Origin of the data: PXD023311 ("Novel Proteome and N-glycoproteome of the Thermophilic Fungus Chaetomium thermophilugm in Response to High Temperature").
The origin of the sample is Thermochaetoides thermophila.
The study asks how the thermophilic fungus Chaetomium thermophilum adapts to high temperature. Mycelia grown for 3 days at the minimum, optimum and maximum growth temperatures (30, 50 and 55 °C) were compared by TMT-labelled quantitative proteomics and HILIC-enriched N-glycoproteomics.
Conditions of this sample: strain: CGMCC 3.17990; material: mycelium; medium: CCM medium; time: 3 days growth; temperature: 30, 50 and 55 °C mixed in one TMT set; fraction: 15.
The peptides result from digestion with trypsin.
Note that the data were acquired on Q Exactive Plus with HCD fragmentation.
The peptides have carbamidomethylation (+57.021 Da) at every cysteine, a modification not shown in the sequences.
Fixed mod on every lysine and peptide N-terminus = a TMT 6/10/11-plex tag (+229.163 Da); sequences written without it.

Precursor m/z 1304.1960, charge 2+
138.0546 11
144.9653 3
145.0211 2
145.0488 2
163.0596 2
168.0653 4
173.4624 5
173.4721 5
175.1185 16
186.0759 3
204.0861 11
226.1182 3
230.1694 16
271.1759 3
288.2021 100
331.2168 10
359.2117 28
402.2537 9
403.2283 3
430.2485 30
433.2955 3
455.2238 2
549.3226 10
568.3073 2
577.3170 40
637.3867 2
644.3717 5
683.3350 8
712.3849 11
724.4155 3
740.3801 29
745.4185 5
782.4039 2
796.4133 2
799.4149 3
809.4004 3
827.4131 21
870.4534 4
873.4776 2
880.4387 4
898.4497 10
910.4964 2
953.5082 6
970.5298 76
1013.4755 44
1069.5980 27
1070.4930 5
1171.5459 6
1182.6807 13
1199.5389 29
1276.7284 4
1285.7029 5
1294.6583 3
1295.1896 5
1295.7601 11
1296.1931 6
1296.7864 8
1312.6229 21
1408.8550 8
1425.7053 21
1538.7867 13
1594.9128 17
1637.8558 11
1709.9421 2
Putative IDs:
1. EAFYSADGEILIVPQTGALDIR: 99%
Modified residues: only the fixed ones
Bond coverage: 19 of 21
From protein: homogentisate 1,2-dioxygenase (CTHT_0044520, G0S946)
Measured neutral mass: 2606.377 Da
Assignments: 175.12: y(1); 288.20: y(2); 403.23: y(3); 644.37: y(6); 745.42: y(7); 873.48: y(8); 970.53: y(9); 1069.60: y(10); 1182.68: y(11); 1295.76: y(12); 1408.86: y(13); 1594.91: y(15); 1709.94: y(16); 359.21: b(1); 430.25: b(2); 577.32: b(3); 740.38: b(4); 827.41: b(5); 898.45: b(6); 1013.48: b(7); 1070.49: b(8); 1199.54: b(9); 1312.62: b(10); 1425.71: b(11); 1538.79: b(12); 1637.86: b(13); 271.18: y(2)-NH3; 953.51: y(9)-NH3; 809.40: b(5)-H2O; 880.44: b(6)-H2O; 331.22: a(1); 402.25: a(2); 549.32: a(3); 712.38: a(4); 799.41: a(5); 870.45: a(6); 1171.55: a(9); 1295.19: p-H2O²⁺; 226.12: internal PQ; 455.22: internal PQTGA; 568.31: internal PQTGAL; 230.17: cleaved tag